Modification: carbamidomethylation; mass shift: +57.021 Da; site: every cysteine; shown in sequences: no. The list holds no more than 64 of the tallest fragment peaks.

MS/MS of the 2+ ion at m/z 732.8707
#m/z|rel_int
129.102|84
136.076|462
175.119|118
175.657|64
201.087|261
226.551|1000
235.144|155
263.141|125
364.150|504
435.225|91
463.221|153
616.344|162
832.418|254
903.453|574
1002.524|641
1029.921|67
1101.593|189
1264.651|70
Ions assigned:
  136.076 imm. Y
  175.119 y1
  201.087 b2
  235.144 internal YV-CO
  263.141 internal YV
  364.150 b3
  435.225 a4
  463.221 b4
  616.344 y5
  832.418 y7
  903.453 y8
  1002.524 y9
  1101.593 y10
  1264.651 y11
What it could be:
1. AEYVVATDEQALR (prob. 0.99)
Modifications: none; Calculated mass: 1463.7256 Da; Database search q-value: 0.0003; Neutral mass: 1463.727 Da

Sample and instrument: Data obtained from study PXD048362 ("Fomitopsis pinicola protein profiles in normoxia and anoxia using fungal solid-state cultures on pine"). Organism: Fomitopsis pinicola. The peptides come from proteins digested with trypsin. Which instrument? Orbitrap Exploris 480.